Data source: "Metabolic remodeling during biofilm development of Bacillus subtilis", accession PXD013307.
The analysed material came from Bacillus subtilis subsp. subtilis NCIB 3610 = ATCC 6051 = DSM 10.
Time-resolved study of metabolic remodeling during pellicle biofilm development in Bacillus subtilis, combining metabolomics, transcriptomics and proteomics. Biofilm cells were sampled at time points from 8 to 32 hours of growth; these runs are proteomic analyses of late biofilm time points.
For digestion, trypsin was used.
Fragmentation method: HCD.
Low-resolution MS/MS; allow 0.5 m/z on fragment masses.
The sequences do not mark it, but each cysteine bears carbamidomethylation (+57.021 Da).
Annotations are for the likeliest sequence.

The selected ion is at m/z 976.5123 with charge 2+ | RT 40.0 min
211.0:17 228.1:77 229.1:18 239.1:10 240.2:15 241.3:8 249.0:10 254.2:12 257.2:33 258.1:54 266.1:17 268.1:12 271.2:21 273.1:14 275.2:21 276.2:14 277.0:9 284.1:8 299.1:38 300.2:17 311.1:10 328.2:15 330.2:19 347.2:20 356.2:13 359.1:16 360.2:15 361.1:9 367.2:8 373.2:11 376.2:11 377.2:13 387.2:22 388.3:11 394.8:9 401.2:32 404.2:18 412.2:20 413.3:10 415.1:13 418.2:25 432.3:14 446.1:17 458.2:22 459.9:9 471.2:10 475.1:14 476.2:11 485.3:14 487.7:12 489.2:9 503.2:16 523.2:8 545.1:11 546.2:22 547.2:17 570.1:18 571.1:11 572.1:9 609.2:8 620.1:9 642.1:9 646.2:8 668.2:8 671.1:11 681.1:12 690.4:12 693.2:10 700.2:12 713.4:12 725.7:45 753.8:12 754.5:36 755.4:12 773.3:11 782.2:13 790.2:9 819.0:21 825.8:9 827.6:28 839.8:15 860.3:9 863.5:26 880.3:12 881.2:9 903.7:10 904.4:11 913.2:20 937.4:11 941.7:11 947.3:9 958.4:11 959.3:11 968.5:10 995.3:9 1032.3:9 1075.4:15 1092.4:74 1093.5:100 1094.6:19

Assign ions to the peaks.
275.2 = y2; 412.2 = y3; 782.2 = y7; 1092.4 = y10; 725.7 = y13++; 228.1 = b3; 299.1 = b4; 446.1 = b5; 503.2 = b6; 713.4 = b8; 257.2 = y2-H2O; 258.1 = y2-NH3; 485.3 = b6-H2O; 271.2 = a4; 418.2 = a5

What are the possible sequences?
AGVAFGPLFPGRPDSAHQK (confidence 0.99)

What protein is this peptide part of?
Putative dipeptidase YtjP (ytjP, O34944), residues 420 to 438.

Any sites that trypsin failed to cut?
Zero missed sites.

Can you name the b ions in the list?
b3, b4, b5, b6 and b8.

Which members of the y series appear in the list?
y2, y3, y7, y10 and y13.